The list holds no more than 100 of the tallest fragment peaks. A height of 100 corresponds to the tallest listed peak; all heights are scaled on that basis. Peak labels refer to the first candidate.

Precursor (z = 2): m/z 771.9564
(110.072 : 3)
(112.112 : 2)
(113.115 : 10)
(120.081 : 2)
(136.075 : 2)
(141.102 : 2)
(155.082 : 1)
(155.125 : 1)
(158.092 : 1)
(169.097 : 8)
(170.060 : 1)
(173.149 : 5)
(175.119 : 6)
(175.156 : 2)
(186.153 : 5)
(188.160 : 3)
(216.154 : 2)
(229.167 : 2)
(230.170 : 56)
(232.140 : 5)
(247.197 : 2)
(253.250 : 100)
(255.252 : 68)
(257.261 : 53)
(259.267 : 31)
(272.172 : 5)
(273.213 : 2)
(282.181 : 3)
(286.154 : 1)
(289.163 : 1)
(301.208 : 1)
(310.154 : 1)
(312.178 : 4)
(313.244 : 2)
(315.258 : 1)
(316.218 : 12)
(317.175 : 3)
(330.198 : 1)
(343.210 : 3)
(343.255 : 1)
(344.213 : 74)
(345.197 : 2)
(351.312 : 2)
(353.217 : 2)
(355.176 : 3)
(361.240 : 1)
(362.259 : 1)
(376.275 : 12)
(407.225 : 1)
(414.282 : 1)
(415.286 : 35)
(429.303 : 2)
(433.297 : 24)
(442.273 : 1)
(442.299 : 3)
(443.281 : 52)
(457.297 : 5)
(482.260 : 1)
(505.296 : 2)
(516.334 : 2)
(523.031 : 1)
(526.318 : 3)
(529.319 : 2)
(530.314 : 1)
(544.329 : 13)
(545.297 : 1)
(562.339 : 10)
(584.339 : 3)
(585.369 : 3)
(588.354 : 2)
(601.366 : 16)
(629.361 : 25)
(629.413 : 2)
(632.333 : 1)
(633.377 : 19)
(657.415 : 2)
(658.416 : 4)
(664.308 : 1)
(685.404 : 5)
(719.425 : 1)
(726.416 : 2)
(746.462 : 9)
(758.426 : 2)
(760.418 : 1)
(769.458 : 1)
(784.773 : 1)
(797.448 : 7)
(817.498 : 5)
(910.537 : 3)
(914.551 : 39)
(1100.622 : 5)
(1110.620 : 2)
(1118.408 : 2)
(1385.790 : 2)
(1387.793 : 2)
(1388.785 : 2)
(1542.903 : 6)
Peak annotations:
  141.102 int PA-CO
  169.097 int PA
  230.170 whole tag
  282.181 int PAI
  286.154 int VW
  316.218 a1
  344.213 b1
  353.217 int PAIA
  355.176 int WPA
  376.275 y1
  415.286 a2
  433.297 y2
  443.281 b2
  482.260 int PAIAE
  544.329 y3-H2O
  562.339 y3
  601.366 a3
  629.361 b3
  633.377 y4
  726.416 b4
  746.462 y5
  769.458 a5
  797.448 b5
  817.498 y6
  910.537 b6
  914.551 y7
  1100.622 y8
  1110.620 b8
  1542.903 p
Suggested sequence: (+229.16)-NVWPAIAEGK(+229.16) (high, 99%)
Theoretical neutral mass: 1541.8972 Da; Precursor mass error: +0.7 ppm; Backbone bonds with an ion: 9 of 9; Source protein: Enoyl reductase (ER) domain-containing protein (KIW84_015518, A0A9D5BR15); Species: Pisum sativum; Order not fixed by the main ion series: none

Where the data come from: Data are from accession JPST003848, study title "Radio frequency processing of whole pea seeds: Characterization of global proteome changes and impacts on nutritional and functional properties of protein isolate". The sample was obtained from Lathyrus oleraceus subsp. oleraceus. Experimental condition: material: seed protein isolate. Protease: trypsin. Run on Q Exactive.